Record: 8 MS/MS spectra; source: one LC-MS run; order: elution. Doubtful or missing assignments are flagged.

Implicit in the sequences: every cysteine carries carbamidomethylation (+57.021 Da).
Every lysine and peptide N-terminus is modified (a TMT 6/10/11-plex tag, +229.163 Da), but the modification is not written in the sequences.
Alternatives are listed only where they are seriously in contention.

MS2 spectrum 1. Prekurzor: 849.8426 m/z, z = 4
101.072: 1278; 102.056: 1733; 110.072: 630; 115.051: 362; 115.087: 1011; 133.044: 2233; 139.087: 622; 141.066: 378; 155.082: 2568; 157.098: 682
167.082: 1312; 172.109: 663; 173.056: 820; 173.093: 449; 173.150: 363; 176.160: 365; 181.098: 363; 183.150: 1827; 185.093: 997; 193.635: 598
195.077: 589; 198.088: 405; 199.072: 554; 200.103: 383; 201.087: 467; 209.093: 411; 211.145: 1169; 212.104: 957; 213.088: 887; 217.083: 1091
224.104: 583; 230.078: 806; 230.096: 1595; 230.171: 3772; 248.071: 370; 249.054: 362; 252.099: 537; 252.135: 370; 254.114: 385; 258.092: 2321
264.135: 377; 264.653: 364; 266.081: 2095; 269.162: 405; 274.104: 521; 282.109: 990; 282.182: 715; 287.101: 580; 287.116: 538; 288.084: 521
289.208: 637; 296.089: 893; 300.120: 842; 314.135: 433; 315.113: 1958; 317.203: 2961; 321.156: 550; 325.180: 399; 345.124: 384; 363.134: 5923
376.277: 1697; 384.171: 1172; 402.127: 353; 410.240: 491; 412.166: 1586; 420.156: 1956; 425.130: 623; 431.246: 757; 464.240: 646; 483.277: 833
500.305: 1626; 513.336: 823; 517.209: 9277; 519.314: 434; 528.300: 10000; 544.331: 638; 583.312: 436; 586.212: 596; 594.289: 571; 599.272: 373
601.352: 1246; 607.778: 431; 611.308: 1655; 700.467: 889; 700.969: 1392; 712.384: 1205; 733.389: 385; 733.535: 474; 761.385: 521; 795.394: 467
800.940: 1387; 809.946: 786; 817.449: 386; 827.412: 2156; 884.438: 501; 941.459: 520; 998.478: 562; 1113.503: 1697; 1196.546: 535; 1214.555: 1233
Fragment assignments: y2 266.081 | y3 363.134 | y4 420.156 | y5 517.209 | b1 317.203 | b3 528.300 | b5 712.384 | b6 827.412 | b7 884.438 | b8 941.459 | b9 998.478 | b10 1113.503 | b11 1214.555 | y2-H2O 248.071 | y3-H2O 345.124 | b11-H2O 1196.546 | a1 289.208 | a3 500.305 | int DGG 230.078 | int PGP 252.135 | int GDT 274.104 | int PSD-H2O 282.109 | int PLA 282.182 | int DGGG 287.101 | int DGD 288.084 | int PSD 300.120 | int DTP 314.135 | int GPC 315.113 | int PLAQ 410.240 | int PGPC 412.166 | immonium Q 101.072 | immonium E 102.056 | immonium C(cam) 133.044 | tag ion 230.171
Best hit: SPNPSDGGGDTPLAQS(+79.97)DEEDGDDGGAEPGPCS
ID confidence: probable
Modified residues: phosphorylation on S16 | Chemical formula: C128[13C]4H200N36[15N]O64PS | Intensity explained: 55% | Cleavages seen: 13 of 31

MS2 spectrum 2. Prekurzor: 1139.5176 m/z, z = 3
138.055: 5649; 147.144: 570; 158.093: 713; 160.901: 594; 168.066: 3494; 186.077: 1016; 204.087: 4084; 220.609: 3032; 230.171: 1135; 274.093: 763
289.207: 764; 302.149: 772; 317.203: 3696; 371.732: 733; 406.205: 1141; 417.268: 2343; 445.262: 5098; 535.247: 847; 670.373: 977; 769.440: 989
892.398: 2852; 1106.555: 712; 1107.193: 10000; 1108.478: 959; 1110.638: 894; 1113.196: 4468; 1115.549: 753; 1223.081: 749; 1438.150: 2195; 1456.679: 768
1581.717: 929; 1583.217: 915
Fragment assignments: y4 406.205 | y5 535.247 | y8 892.398 | y10 1108.478 | b1 317.203 | b2 445.262 | b4 670.373 | b5 769.440 | b8 1110.638 | y1-NH3 158.093 | y3-NH3 302.149 | a1 289.207 | a2 417.268 | tag ion 230.171
Best hit: SQPQVLVEQSQSASGRDS(+79.97)DTDVEEESSGR
ID confidence: outside chance
Next best: SQPQVLVEQS(+79.97)QSASGRDSDTDVEEESSGR (outside chance); SQPQVLVEQSQSAS(+79.97)GRDSDTDVEEESSGR (outside chance); SQPQVLVEQSQS(+79.97)ASGRDSDTDVEEESSGR (outside chance)
Too few site-determining ions to place the modification firmly.

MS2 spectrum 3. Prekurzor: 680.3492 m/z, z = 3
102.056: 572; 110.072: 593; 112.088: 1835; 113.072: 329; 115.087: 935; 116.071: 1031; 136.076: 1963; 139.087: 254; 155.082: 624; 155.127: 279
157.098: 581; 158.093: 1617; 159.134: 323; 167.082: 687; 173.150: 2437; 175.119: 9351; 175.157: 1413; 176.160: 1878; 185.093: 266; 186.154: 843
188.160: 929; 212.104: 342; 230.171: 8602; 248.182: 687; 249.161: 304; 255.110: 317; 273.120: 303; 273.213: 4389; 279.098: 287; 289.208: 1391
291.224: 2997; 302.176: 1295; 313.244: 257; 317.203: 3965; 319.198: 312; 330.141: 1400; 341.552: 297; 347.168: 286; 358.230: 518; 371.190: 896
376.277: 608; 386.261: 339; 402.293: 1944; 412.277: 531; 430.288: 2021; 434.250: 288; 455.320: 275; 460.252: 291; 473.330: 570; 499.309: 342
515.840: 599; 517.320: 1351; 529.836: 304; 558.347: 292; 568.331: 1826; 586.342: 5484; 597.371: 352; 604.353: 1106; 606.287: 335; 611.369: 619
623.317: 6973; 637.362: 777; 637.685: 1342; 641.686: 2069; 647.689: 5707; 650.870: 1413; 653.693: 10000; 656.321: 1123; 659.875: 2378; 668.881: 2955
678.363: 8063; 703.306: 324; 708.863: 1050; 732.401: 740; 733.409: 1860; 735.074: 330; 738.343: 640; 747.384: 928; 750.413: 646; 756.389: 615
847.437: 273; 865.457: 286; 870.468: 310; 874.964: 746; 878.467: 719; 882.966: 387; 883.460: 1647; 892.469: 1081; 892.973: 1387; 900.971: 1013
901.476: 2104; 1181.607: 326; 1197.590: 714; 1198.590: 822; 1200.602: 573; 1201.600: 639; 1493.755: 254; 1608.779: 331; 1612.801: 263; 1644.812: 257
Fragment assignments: y1 175.119 | y3 347.168 | y4 460.252 | y5 623.317 | y6 738.343 | y9++ 678.363 | b1 317.203 | b2 430.288 | b3 517.320 | b8++ 708.863 | y1-NH3 158.093 | y2-NH3 273.120 | y3-NH3 330.141 | y5-NH3 606.287 | y11-H3PO4++ 756.389 | b2-H2O 412.277 | b3-H2O 499.309 | b4-H3PO4 586.342 | b8-H3PO4++ 659.875 | a1 289.208 | a2 402.293 | parent-H3PO4+++ 647.689 | int YD 279.098 | int PK 455.320 | int PKYD 733.409 | immonium R-NH3 112.088 | immonium Y 136.076 | tag ion 230.171
Best hit: SISS(+79.97)PKYDYLGDR
ID confidence: secure
Modified residues: phosphorylation on S4 | Chemical formula: C82[13C]8H142N19[15N]2O30P | Intensity explained: 50% | Cleavages seen: 9 of 12

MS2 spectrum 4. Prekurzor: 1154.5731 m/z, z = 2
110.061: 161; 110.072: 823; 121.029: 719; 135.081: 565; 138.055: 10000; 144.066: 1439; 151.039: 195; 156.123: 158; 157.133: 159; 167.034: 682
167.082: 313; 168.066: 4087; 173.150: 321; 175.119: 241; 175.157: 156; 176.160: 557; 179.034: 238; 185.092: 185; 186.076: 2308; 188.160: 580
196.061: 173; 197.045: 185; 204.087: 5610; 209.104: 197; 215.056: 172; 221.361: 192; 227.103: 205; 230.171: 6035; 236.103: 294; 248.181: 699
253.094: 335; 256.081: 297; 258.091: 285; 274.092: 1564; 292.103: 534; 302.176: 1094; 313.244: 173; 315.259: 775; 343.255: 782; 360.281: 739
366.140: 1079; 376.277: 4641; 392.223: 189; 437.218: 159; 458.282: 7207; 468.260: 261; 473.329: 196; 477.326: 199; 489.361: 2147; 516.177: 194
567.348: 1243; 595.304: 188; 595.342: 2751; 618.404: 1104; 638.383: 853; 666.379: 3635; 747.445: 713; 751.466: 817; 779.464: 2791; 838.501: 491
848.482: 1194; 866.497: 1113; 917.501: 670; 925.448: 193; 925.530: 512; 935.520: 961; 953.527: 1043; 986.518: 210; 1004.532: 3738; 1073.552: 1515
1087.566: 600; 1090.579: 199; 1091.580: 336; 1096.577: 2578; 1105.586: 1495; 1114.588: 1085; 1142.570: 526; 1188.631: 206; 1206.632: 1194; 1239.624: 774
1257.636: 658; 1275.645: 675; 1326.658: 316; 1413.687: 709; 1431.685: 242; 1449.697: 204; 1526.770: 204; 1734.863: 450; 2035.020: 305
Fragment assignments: y1 376.277 | y2 489.361 | y3 618.404 | y4 747.445 | y6 1004.532 | b1 343.255 | b2 458.282 | b3 595.342 | b4 666.379 | b5 779.464 | b6 866.497 | b7 953.527 | y6-H2O 986.518 | y7-H3PO4 1073.552 | y9-H3PO4 1257.636 | b6-H2O 848.482 | b7-H2O 935.520 | b10-H3PO4 1206.632 | a1 315.259 | a3 567.348 | a4 638.383 | a5 751.466 | a6 838.501 | a7 925.530 | parent-H3PO4++ 1105.586 | int SP-H2O 167.082 | int SP 185.092 | int HA 209.104 | int DH 253.094 | int PC 258.091 | int DHAL 437.218 | int PCEE 516.177 | immonium H 110.072 | tag ion 230.171
Best hit: LDHALSSPSS(+79.97)PCEEIK
ID confidence: favoured
Next best: LDHALSS(+79.97)PSSPCEEIK (outside chance); LDHALSSPS(+79.97)SPCEEIK (outside chance)
Too few site-determining ions to place the modification firmly.

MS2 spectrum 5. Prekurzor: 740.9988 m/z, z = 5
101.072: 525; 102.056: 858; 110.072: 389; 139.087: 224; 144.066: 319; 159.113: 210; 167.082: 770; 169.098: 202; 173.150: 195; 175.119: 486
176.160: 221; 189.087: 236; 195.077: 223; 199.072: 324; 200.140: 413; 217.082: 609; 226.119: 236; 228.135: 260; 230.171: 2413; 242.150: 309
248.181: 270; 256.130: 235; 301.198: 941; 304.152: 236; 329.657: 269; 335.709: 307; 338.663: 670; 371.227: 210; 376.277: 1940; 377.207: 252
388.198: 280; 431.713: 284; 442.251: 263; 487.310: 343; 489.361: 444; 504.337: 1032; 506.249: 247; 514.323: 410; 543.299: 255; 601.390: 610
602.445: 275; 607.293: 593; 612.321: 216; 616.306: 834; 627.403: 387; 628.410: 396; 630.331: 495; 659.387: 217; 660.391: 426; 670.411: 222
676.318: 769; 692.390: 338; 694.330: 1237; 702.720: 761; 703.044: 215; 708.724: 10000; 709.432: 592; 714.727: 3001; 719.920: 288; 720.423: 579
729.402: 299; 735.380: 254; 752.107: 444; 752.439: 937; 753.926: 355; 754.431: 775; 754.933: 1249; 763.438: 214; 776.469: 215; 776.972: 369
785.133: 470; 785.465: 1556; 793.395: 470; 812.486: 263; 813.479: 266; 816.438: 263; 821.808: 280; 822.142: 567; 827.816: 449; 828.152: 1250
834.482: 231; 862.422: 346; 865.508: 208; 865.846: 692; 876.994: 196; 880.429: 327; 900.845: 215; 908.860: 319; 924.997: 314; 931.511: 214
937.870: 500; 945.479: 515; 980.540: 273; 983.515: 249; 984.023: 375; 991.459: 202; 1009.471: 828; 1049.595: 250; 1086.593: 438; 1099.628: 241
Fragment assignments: y1 376.277 | y2 504.337 | y3 601.390 | y3++ 301.198 | b1 377.207 | b2 506.249 | b3 607.293 | b4 694.330 | b5 793.395 | b6 880.429 | b7 1009.471 | y2-NH3 487.310 | y4-H3PO4 670.411 | y4-H3PO4++ 335.709 | y5-H3PO4++ 371.227 | y6-H3PO4 812.486 | y11-H3PO4++ 776.469 | b2-CH4SO 442.251 | b3-CH4SO 543.299 | b4-CH4SO 630.331 | b4-H2O 676.318 | b5-CH4SO 729.402 | b6-CH4SO 816.438 | b6-H2O 862.422 | b7-CH4SO 945.479 | b7-H2O 991.459 | immonium Q 101.072 | immonium E 102.056 | tag ion 230.171 | y11-H3PO4++ iso1 776.972
Best hit: M(+15.99)ETSVSEIQVETKDEKGPVAAS(+79.97)PQK
ID confidence: secure
Modified residues: oxidation on M1 and phosphorylation on S22 | Chemical formula: C145[13C]16H271N34[15N]4O55PS | Intensity explained: 30% | Cleavages seen: 10 of 24

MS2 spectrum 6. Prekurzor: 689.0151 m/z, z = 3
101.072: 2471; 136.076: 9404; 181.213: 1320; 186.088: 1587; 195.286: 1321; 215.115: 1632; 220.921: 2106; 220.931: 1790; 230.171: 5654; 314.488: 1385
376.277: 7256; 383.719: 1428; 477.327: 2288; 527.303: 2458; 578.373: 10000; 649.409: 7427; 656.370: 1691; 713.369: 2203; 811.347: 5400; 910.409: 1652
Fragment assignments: y1 376.277 | y2 477.327 | y3 578.373 | y4 649.409 | b5 811.347 | b6 910.409 | b3-H3PO4 527.303 | b5-H3PO4 713.369 | int GQ 186.088 | immonium Q 101.072 | immonium Y 136.076 | tag ion 230.171
Best hit: S(+79.97)LDGEVGTGQYATTK
ID confidence: secure
Modified residues: phosphorylation on S1 | Chemical formula: C80[13C]8H144N19[15N]2O33P | Intensity explained: 82% | Cleavages seen: 6 of 14

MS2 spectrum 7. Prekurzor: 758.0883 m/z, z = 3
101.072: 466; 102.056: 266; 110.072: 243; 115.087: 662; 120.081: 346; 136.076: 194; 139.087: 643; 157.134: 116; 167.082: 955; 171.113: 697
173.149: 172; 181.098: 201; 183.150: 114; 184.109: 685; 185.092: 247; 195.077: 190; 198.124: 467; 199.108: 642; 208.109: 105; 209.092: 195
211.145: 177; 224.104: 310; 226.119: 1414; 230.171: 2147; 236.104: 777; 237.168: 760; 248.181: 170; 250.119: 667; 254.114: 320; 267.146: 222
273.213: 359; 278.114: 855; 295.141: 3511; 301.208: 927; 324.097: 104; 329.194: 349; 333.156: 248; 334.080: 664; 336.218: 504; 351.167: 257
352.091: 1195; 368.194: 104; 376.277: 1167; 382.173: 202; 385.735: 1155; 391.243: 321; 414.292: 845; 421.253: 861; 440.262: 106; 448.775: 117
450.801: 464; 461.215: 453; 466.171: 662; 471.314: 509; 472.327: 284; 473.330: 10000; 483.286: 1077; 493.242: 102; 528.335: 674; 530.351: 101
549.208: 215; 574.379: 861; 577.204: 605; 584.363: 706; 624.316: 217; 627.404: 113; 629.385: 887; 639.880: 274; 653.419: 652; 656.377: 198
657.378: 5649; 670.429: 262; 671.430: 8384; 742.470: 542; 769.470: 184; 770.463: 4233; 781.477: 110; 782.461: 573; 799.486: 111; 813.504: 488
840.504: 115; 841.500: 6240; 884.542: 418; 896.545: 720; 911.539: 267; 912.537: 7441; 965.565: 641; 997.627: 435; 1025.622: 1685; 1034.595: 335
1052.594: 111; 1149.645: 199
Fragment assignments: y1 376.277 | y2 473.330 | y2++ 237.168 | y3 574.379 | y4 671.430 | y4++ 336.218 | y5 799.486 | y6 896.545 | y6++ 448.775 | y9++ 624.316 | b1 301.208 | b2 414.292 | b3 471.314 | b4 528.335 | b5 657.378 | b6 770.463 | b7 841.500 | b8 912.537 | b9 1025.622 | y4-H2O 653.419 | y5-H2O 781.477 | y5-NH3 782.461 | y5-H2O++ 391.243 | y6-NH3++ 440.262 | y7-H3PO4 965.565 | y7-H3PO4++ 483.286 | y8-H3PO4 1052.594 | y9-H3PO4 1149.645 | a1 273.213 | a5 629.385 | a6 742.470 | a7 813.504 | a8 884.542 | a9 997.627 | int PS-H2O 167.082 | int LG 171.113 | int PT-H2O 181.098 | int IP-CO 183.150 | int PS 185.092 | int PQ-CO 198.124 | int PT 199.108 | int IP 211.145 | int PQ 226.119 | int PSS(+79.97)-H2O 334.080 | int PSS(+79.97) 352.091 | int PSS(+79.97)PQ 577.204 | immonium Q 101.072 | immonium E 102.056 | tag ion 230.171
Best hit: ALGGELAAIPSS(+79.97)PQPTPK
ID confidence: probable
Modified residues: phosphorylation on S12 | Chemical formula: C93[13C]8H169N22[15N]2O32P | Intensity explained: 79% | Cleavages seen: 15 of 17

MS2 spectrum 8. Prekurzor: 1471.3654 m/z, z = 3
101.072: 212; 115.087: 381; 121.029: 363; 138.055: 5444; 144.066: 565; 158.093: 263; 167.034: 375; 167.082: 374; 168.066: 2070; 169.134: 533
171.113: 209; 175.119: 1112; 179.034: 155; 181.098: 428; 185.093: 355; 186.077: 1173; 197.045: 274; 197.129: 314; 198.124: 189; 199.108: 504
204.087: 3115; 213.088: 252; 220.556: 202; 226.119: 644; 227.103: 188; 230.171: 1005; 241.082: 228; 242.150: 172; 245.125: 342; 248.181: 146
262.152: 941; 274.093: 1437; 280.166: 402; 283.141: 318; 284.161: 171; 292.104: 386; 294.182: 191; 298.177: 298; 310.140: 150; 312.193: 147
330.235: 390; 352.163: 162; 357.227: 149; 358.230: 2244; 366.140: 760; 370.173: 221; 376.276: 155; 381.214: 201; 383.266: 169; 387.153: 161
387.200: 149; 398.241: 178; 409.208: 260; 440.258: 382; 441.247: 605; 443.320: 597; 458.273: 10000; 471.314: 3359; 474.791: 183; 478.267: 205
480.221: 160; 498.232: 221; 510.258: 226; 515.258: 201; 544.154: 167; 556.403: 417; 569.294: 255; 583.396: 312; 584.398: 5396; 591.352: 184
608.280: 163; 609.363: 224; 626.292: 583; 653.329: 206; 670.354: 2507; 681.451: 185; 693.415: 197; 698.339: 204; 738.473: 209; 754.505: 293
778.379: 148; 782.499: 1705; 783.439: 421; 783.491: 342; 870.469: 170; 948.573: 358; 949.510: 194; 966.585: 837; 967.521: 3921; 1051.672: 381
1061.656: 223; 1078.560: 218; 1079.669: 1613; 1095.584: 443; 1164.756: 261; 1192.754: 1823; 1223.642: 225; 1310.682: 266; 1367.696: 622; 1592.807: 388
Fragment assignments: y1 175.119 | y2 262.152 | y4 458.273 | y6 670.354 | y7 783.439 | y8 870.469 | y9 967.521 | y10 1095.584 | y11 1223.642 | y12 1310.682 | y13 1367.696 | y15 1592.807 | b1 358.230 | b2 471.314 | b3 584.398 | b4 681.451 | b5 782.499 | b7 966.585 | b8 1079.669 | b9 1192.754 | y1-NH3 158.093 | y2-NH3 245.125 | y4-NH3 441.247 | y6-NH3 653.329 | y9-H2O 949.510 | y10-NH3 1078.560 | b7-H2O 948.573 | b8-H2O 1061.656 | a1 330.235 | a2 443.320 | a3 556.403 | a5 754.505 | a8 1051.672 | a9 1164.756 | int PS-H2O 167.082 | int PV-CO 169.134 | int PT-CO 171.113 | int PT-H2O 181.098 | int PS 185.093 | int PV 197.129 | int PQ-CO 198.124 | int PT 199.108 | int PD 213.088 | int PQ 226.119 | int IQ 242.150 | int PSL-H2O 280.166 | int PQG 283.141 | int PVS 284.161 | int LPT-H2O 294.182 | int PSL 298.177 | int PDP 310.140 | int LPT 312.193 | int PQGS 370.173 | int QEE 387.153 | int PDPV 409.208 | int PQGSQ 498.232 | int PSLPD 510.258 | int PTIQE 569.294 | int PTPSLI 609.363 | int PQGSQQ 626.292 | int PTIQEE 698.339 | immonium Q 101.072 | tag ion 230.171
Best hit: QILPTPSLIPTIQEEEDS(+79.97)DEDCPQGSQQPSLPDPVSR
ID confidence: uncertain
Next best: QILPTPSLIPT(+79.97)IQEEEDSDEDCPQGSQQPSLPDPVSR (outside chance)
Too few site-determining ions to place the modification firmly.

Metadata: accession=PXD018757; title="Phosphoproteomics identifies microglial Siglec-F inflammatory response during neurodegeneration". The sample analysed here came from Mus musculus. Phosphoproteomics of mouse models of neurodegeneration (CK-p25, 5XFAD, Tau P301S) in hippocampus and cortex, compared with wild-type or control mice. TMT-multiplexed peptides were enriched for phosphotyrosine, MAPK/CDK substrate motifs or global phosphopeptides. Enzyme used for proteolysis: trypsin. The technique used to fragment the peptides was HCD.